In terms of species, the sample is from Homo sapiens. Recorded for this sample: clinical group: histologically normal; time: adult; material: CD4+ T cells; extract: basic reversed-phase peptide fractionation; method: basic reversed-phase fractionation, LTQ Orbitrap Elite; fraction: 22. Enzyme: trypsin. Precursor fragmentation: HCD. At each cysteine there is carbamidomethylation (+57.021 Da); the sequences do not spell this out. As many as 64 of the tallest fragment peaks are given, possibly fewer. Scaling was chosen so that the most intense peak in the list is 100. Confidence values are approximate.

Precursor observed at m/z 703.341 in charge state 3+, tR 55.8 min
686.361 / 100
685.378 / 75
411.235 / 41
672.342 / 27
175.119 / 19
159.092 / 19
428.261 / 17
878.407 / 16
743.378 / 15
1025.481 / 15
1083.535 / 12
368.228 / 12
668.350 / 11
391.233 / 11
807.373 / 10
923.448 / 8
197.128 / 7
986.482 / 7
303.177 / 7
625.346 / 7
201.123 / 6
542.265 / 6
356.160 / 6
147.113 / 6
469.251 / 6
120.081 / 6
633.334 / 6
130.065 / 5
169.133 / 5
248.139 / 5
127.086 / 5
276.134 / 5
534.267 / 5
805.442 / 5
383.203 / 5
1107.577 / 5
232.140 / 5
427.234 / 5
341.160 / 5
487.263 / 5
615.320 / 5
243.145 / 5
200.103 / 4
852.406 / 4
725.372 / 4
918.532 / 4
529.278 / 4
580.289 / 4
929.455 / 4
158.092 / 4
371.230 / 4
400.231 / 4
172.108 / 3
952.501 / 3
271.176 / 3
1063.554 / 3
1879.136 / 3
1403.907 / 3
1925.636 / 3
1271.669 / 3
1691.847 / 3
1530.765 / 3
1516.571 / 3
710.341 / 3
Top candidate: (+43.01)-GAVEAAHQAFPGWAGQSPGAR [confident]
Calculated monoisotopic mass: 2106.9984 Da
Protein: Aldehyde dehydrogenase family 16 member A1 (ALDH16A1, Q8IZ83)
Taxon: Homo sapiens
Neutral mass: 2107.001 Da
Order not fixed by the main ion series: G1-Q8, G19-A20
Fragment annotation:
y1	175.12
y3	303.18
y4	400.23
y5	487.26
y6	615.32
y7	672.34
y8	743.38
y9	929.46
y10	986.48
y11	1083.54
b8	807.37
b9	878.41
b10	1025.48
y1-NH3	158.09
y4-NH3	383.20
y5-H2O	469.25
y8-H2O	725.37
a3	243.15
int(PGW)	341.16
imm(F)	120.08
imm(W)	159.09